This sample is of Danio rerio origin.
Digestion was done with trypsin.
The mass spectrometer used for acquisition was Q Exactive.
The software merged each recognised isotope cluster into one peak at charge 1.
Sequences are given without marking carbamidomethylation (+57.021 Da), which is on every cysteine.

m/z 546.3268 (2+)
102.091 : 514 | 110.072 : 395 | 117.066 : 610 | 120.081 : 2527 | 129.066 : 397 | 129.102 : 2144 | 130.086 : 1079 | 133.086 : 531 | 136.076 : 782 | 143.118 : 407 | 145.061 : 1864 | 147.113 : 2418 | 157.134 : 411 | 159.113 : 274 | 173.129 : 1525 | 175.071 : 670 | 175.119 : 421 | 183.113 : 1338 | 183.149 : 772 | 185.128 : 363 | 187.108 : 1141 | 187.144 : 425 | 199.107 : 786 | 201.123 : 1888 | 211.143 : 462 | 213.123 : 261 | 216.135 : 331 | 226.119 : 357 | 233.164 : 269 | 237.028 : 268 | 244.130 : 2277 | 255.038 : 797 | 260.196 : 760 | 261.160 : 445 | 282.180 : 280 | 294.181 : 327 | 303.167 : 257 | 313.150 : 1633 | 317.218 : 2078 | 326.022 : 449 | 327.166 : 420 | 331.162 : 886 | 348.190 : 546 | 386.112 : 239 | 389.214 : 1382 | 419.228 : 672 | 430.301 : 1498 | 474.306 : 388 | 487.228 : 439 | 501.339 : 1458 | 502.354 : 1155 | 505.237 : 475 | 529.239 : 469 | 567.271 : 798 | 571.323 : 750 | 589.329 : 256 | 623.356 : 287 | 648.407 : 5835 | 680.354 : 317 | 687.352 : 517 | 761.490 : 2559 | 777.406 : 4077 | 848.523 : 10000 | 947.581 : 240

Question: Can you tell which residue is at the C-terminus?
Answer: K, that is, lysine.

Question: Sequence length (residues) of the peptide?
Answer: It contains 11 residues.

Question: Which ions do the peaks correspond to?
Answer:
147.113	y1 +K
260.196	y2 +I
317.218	y3 +G
430.301	y4 +L
501.339	y5 +A
648.407	y6 +F
761.490	y7 +I
848.523	y8 +S
145.061	b2 +SG
244.130	b3 +V
331.162	b4 +S
129.102	y1-H2O
130.086	y1-NH3
226.119	b3-H2O
313.150	b4-H2O
117.066	a2
216.135	a3
303.167	a4
157.134	internal AL-CO
159.113	internal VS-CO
173.129	internal SI-CO
183.113	internal SI-H2O
185.128	internal AL
187.108	internal VS
201.123	internal SI
233.164	internal IF-CO
261.160	internal IF
348.190	internal SIF
419.228	internal SIFA
120.081	imm(F)

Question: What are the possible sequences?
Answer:
1) SGVSIFALGIK (0.99)

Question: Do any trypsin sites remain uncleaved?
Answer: No site was missed.

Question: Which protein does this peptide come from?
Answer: Collagen alpha-6(VI) chain isoform X1 (LOC100535278, A0AC58H351), residues 749 to 759.

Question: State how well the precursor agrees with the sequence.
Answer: Error +0.4 ppm vs. calculated m/z 546.3266.